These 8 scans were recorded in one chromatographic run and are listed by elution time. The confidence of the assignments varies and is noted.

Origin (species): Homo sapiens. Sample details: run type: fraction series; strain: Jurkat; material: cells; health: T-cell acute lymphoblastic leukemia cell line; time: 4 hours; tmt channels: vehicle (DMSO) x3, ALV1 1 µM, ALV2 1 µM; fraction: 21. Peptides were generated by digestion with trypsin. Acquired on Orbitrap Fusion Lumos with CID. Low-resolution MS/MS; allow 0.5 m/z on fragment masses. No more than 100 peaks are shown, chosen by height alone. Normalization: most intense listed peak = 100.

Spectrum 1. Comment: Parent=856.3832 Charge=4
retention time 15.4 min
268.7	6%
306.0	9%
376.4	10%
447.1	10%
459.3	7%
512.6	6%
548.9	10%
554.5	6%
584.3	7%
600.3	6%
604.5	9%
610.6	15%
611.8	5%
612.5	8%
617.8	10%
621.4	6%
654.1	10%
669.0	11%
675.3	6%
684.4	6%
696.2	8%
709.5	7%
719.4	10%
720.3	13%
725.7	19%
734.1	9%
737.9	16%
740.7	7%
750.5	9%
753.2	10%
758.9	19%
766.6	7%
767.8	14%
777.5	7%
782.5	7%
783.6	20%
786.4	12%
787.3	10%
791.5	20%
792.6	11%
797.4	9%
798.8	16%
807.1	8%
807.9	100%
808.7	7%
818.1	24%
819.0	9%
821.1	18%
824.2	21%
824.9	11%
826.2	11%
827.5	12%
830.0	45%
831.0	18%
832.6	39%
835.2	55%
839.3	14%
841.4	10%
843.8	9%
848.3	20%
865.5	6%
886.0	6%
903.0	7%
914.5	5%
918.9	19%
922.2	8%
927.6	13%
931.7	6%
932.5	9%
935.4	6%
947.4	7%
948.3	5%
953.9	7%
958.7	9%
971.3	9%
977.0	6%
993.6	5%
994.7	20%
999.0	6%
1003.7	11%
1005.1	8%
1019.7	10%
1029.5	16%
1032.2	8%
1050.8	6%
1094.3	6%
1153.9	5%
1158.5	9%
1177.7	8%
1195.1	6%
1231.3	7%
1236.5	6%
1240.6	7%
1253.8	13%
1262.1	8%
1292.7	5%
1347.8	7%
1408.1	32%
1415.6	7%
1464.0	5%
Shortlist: not identified
Observed mass: 3421.504 Da

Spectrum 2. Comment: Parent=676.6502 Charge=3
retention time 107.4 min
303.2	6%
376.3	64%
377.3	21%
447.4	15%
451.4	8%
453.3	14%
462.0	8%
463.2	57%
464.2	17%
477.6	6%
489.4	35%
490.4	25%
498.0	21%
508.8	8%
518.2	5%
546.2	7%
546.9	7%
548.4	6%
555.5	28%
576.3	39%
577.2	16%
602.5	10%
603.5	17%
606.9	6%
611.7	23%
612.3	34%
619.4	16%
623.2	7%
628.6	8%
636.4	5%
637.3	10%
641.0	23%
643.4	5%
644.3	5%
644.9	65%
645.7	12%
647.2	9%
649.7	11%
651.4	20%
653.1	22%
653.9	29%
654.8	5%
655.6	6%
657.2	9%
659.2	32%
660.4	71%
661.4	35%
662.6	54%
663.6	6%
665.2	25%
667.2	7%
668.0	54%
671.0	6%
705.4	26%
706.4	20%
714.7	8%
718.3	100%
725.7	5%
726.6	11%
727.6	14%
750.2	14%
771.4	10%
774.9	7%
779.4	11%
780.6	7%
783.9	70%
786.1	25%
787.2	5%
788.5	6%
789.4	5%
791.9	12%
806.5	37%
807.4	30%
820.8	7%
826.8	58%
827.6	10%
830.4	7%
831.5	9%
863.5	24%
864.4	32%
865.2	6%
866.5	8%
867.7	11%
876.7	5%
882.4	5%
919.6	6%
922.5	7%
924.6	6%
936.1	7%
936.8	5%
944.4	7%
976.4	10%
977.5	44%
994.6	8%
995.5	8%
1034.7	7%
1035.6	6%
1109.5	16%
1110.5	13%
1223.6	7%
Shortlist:
1. [TMT6plex]-M[Oxidation]TN[Ammonia-loss]GFSGADLTEIC[Carbamidomethyl]QR | 70%
Observed mass: 2026.929 Da
Fragment matches: y2 = 303.2, y3 = 463.2, y3 isotope = 464.2, b8(2+) = 498.0, b9(2+) = 555.5, y4 = 576.3, y4 isotope = 577.2, b10(2+) = 611.7, b11(2+) = 662.6, y5 = 705.4, y13(2+) = 727.6, b5 = 779.4, b13(2+) = 783.9, y6-H2O = 788.5, y6 = 806.5, y15(2+) = 826.8, b14(2+) = 863.5, b6 = 866.5, y7 = 919.6, b8-H2O = 976.4, b8 = 994.6, y8 = 1034.7, b9 = 1109.5, b9 isotope = 1110.5

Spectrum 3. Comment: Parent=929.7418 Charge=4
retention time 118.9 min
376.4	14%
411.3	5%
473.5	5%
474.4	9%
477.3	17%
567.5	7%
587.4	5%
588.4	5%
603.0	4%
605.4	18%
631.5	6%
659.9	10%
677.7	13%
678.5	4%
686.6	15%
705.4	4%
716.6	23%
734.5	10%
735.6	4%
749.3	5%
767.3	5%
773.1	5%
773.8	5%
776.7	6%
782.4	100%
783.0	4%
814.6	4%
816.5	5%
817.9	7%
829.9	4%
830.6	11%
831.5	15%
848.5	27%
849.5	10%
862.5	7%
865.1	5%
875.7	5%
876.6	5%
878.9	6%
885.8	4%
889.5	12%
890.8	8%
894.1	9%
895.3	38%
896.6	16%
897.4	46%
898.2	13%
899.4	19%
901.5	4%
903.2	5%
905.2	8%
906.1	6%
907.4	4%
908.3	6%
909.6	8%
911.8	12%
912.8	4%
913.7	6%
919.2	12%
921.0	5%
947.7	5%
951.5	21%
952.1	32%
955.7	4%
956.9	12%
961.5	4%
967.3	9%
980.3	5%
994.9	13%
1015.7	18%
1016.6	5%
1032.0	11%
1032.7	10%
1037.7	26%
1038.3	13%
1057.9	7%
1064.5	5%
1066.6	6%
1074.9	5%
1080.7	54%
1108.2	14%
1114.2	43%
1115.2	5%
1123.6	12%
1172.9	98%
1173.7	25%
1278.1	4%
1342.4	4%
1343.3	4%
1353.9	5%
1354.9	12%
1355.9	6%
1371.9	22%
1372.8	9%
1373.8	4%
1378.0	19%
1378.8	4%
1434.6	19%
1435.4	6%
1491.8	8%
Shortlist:
1. [TMT6plex]-HTHVQDGEAGGITQ[Deamidated]QIGATNVPLEAINEQTK[TMT6plex] | 45%
2. [TMT6plex]-HTHVQDGEAGGITQQ[Deamidated]IGATNVPLEAINEQTK[TMT6plex] | 30%
3. [TMT6plex]-HTHVQ[Deamidated]DGEAGGITQQIGATNVPLEAINEQTK[TMT6plex] | 10%
Observed mass: 3714.938 Da
Fragment matches for the leading candidate: y1 = 376.4, b6(2+) = 474.4, y2 = 477.3, y3 or b3 = 605.4, b11(2+) = 659.9, y10(2+) = 686.6, b12(2+) = 716.6, y4 = 734.5, y4 isotope = 735.6, b21(3+) = 782.4, b5-H2O = 814.6, y5-NH3 or b14(2+) = 831.5, y5 = 848.5, y5 isotope = 849.5, b15(2+) = 895.3, b16(2+) = 952.1, b26(3+) = 956.9, y6 = 961.5, y7 = 1032.7, b19(2+) = 1066.6, b29(3+) = 1080.7, b30(3+) = 1114.2, b20(2+) = 1123.6, b21(2+) = 1172.9, y10-H2O = 1353.9, y10-NH3 = 1354.9, y10-NH3 isotope = 1355.9, y10 = 1371.9, y10 isotope = 1372.8, b27(2+) = 1491.8

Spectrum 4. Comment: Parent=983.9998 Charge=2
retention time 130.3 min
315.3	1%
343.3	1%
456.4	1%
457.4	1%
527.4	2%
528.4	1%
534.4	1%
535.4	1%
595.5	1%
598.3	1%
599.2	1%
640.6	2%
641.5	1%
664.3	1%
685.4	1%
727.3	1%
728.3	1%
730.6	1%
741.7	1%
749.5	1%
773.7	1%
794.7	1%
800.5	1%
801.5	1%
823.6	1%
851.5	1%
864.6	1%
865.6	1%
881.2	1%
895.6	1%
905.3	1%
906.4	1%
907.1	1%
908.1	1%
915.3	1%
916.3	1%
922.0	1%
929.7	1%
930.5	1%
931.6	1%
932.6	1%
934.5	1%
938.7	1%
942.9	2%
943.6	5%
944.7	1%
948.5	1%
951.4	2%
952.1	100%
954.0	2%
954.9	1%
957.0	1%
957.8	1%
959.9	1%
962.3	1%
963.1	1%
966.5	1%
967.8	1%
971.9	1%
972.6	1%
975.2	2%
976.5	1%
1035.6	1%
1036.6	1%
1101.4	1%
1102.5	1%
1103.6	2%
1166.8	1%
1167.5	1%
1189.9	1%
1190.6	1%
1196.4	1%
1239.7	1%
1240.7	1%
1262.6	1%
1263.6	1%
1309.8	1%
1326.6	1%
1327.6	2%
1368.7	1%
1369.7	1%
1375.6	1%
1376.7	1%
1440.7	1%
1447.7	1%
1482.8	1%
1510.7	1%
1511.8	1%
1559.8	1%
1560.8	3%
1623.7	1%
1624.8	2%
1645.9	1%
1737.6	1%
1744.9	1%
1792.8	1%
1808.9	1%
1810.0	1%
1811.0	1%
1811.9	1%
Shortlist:
1. [TMT6plex]-ILALC[Carbamidomethyl]MGN[Deamidated]HELYM[Oxidation]R | 80%
Observed mass: 1965.985 Da
Fragment matches: precursor-H2O(2+) = 975.2

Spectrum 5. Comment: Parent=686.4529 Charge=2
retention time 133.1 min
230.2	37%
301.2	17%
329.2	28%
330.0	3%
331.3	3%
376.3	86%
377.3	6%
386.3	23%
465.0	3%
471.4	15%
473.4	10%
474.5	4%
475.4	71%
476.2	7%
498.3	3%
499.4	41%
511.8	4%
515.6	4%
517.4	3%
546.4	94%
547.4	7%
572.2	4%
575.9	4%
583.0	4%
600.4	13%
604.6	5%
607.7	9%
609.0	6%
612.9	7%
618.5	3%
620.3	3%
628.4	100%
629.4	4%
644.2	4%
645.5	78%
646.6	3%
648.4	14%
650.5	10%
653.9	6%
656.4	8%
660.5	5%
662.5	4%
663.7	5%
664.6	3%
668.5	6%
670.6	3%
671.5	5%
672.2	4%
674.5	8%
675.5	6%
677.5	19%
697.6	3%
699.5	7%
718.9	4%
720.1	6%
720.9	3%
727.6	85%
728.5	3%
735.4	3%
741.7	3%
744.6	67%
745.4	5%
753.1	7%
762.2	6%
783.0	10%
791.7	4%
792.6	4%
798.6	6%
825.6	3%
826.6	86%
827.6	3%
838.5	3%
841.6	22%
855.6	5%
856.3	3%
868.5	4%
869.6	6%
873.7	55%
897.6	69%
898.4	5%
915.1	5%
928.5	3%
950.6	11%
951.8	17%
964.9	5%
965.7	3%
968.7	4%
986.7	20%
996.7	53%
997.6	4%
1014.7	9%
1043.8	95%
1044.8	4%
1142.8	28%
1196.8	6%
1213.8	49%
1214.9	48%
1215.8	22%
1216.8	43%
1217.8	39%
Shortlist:
1. [TMT6plex]-VGLQ[Deamidated]VVAVK[TMT6plex] | 99%
Mods: a TMT 6/10/11-plex tag on the N-terminus, deamidation on Q4 and a TMT 6/10/11-plex tag on K9
Formula: C58[13C]8H116N12[15N]2O16
Calculated mass: 1370.8903 Da
Observed mass: 1370.891 Da
Residues whose order the peaks leave open: none
Fragment matches: a1 = 301.2, b1 = 329.2, y1 = 376.3, y1 isotope = 377.3, b2 = 386.3, a3 = 471.4, y2 = 475.4, y2 isotope = 476.2, b3 = 499.4, y3 = 546.4, y3 isotope = 547.4, a4 = 600.4, b4 = 628.4, b4 isotope = 629.4, y4 = 645.5, y4 isotope = 646.6, precursor-H2O(2+) = 677.5, a5 = 699.5, b5 = 727.6, b5 isotope = 728.5, y5 = 744.6, a6 = 798.6, b6 = 826.6, b6 isotope = 827.6, y6-H2O = 855.6, y6 = 873.7, b7 = 897.6, b7 isotope = 898.4, y7 = 986.7, b8 = 996.7, b8 isotope = 997.6, y8 = 1043.8, y8 isotope = 1044.8

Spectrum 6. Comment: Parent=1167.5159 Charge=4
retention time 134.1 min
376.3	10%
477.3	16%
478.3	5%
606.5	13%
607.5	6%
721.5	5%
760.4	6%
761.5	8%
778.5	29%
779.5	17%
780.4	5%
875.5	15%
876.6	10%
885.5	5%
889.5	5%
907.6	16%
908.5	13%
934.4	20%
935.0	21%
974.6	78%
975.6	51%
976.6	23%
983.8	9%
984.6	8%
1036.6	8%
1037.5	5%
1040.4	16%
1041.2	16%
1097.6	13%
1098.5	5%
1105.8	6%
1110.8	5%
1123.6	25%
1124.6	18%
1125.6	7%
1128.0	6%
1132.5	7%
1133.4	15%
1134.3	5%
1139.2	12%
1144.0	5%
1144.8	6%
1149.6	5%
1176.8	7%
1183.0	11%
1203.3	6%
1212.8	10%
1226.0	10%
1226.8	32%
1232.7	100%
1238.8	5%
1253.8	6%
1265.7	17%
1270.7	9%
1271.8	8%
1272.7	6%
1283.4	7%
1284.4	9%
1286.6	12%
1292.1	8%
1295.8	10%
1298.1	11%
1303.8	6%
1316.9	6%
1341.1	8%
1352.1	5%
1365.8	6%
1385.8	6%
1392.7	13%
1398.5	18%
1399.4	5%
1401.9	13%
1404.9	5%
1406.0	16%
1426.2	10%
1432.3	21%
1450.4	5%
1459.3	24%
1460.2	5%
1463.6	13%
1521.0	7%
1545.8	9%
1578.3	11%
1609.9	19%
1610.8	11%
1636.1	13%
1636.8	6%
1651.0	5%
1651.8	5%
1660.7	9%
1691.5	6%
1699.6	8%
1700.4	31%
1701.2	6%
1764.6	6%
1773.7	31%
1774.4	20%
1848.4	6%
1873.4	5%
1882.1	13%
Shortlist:
1. [TMT6plex]-VESSENVPS[Phospho]PTHPPVVINAADDDEDDDDQFSEEGDETK[TMT6plex] | 80%
Observed mass: 4666.034 Da
Fragment matches: y1 = 376.3, y2 = 477.3, y2 isotope = 478.3, y3 = 606.5, y3 isotope = 607.5, y4 = 721.5, y5-H2O = 760.4, y5 = 778.5, y5 isotope = 779.5, b6 = 875.5, b6 isotope = 876.6, y6-H2O = 889.5, y6 = 907.6, b7 = 974.6, b7 isotope = 975.6, b16(2+) = 983.8, y7 = 1036.6, y7 isotope = 1037.5, b17(2+) = 1040.4, y8 = 1123.6, y8 isotope = 1124.6, b21-H3PO4(2+) = 1176.8, b21(2+) or y31-H2O(3+) = 1226.0, y9 = 1270.7, y9 isotope = 1271.8, b22(2+) = 1283.4, a12 = 1545.8, b29(2+) = 1699.6

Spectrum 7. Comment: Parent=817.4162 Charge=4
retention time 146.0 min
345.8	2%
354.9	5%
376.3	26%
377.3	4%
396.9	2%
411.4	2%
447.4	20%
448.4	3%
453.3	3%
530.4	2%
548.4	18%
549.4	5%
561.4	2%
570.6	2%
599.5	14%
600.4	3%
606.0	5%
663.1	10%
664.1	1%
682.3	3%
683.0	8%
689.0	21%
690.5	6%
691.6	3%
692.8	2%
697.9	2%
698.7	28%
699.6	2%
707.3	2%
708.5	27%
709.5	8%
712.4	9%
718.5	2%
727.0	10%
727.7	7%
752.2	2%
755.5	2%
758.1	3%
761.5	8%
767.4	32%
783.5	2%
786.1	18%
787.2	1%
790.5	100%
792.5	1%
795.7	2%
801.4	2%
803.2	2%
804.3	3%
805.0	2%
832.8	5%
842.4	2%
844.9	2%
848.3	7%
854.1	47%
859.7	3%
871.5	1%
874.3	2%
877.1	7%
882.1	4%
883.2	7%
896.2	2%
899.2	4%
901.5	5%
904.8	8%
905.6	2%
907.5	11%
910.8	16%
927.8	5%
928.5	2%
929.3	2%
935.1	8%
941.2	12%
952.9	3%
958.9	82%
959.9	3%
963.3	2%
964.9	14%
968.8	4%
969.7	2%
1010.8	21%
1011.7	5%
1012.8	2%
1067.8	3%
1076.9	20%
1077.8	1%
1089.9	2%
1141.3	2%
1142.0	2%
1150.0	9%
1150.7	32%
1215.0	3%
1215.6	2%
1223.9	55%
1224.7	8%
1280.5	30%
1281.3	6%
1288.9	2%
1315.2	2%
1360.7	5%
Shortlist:
1. [TMT6plex]-HTGPGILSM[Oxidation]ANAGPNTN[Deamidated]GSQFFIC[Carbamidomethyl]TAK[TMT6plex] | 45%
2. [TMT6plex]-HTGPGILSM[Oxidation]AN[Deamidated]AGPNTNGSQFFIC[Carbamidomethyl]TAK[TMT6plex] | 25%
3. [TMT6plex]-HTGPGILSM[Oxidation]ANAGPN[Deamidated]TNGSQFFIC[Carbamidomethyl]TAK[TMT6plex] | 15%
4. [TMT6plex]-HTGPGILSM[Oxidation]ANAGPNTNGSQ[Deamidated]FFIC[Carbamidomethyl]TAK[TMT6plex] | 5%
Observed mass: 3265.636 Da
Fragment matches for the leading candidate: y1 = 376.3, y1 isotope = 377.3, b6(2+) = 396.9, y2 = 447.4, y2 isotope = 448.4, b7(2+) = 453.3, y3 = 548.4, y3 isotope = 549.4, b11(2+) = 663.1, y4-H2O = 690.5, y4-H2O isotope = 691.6, b12(2+) = 698.7, y4 = 708.5, y4 isotope = 709.5, b13(2+) = 727.0, y13(2+) = 859.7, b16(2+) = 883.2, b7 = 905.6, b20(2+) = 1076.9, b21(2+) = 1150.0, b22(2+) = 1223.9, b23(2+) = 1280.5

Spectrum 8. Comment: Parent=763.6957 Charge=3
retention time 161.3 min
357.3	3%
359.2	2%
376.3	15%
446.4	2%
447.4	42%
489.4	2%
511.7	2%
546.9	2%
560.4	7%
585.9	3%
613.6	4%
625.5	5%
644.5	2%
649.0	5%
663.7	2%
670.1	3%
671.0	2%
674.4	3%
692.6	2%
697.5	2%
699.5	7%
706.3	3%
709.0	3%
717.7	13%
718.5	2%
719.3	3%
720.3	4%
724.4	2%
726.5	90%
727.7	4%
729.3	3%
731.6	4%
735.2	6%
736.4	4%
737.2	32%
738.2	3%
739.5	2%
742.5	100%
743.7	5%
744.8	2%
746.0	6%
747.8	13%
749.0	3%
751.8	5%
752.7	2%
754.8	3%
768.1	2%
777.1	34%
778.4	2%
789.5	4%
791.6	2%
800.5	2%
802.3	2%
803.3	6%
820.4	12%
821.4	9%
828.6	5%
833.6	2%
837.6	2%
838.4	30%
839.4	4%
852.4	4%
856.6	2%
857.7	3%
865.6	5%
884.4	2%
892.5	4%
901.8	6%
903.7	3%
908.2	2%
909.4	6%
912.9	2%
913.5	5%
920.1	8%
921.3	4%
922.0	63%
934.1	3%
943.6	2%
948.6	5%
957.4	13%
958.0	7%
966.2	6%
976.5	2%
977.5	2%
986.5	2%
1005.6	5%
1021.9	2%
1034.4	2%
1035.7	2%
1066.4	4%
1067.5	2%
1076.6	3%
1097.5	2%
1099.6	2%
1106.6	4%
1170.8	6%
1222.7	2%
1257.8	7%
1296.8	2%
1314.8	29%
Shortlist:
1. FDSNC[Carbamidomethyl]ITPGTEFMDNLAK[TMT6plex] | 99%
Mods: carbamidomethylation on C5 and a TMT 6/10/11-plex tag on K18
Formula: C96[13C]4H154N23[15N]O33S2
Calculated mass: 2288.0656 Da
Observed mass: 2288.065 Da
Residues whose order the peaks leave open: F1-I6, P8-E11, F12-M13
Fragment matches: y1 = 376.3, y2 = 447.4, y3 = 560.4, y4 = 674.4, y11-H2O(2+) or y11-NH3(2+) = 717.7, b6-H2O = 719.3, b6-NH3 = 720.3, y11(2+) = 726.5, b6 = 737.2, b6 isotope = 738.2, y12(2+) = 777.1, y5 = 789.5, b7-H2O = 820.4, b7 = 838.4, b7 isotope = 839.4, b16(2+) = 922.0, b17(2+) = 957.4, b11 = 1222.7